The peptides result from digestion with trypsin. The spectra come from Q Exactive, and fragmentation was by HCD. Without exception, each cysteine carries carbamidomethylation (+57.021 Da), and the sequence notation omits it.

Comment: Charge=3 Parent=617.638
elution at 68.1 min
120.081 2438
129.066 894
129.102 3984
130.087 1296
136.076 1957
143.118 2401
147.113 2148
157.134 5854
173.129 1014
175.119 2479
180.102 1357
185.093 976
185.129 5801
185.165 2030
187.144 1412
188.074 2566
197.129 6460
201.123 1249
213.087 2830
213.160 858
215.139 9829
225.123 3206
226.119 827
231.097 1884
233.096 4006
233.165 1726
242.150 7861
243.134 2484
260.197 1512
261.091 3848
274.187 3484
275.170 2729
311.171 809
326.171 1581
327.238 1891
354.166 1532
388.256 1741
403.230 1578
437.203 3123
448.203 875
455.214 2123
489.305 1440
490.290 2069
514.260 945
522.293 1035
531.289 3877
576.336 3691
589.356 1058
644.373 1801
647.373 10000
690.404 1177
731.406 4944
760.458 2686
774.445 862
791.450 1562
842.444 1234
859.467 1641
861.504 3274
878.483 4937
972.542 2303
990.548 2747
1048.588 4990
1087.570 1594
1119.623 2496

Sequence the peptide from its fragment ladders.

The precursor appears at m/z 617.638 with charge 3+; its neutral mass is 1849.892 Da.

y ladder, starting at 19.018 for water plus a proton, read from the C-terminus:
y1 175.119: +156.101 = R
y2 274.187: +99.068 = V
y3 403.230: +129.043 = E
y4 531.289: +128.059 = Q
y5 644.373: +113.084 = L/I
y6 731.406: +87.033 = S
y7 859.467: +128.061 = Q
y8 972.542: +113.075 = L/I
y9 1087.570: +115.028 = D
Interval from the last y ion to the full peptide (MH+): 763.33 = unidentified residues

So far the sequence reads <gap 763.33>DLQSLQEVR, with masses in place of the unread parts. Mass does not tell L from I, so L stands for either.

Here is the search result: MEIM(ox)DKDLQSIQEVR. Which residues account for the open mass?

MEIM(ox)DK accounts for the 763.33 gap (calc. 763.324).
The whole peptide comes to 1849.891 Da, against 1849.892 measured.

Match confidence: very strong, 99%
Peak identities:
- 175.119: y(1)
- 233.096: a(2)
- 261.091: b(2)
- 274.187: y(2)
- 403.230: y(3)
- 514.260: y(4)-NH3
- 531.289: y(4)
- 644.373: y(5)
- 731.406: y(6)
- 842.444: y(7)-NH3
- 859.467: y(7)
- 972.542: y(8)
- 1087.570: y(9)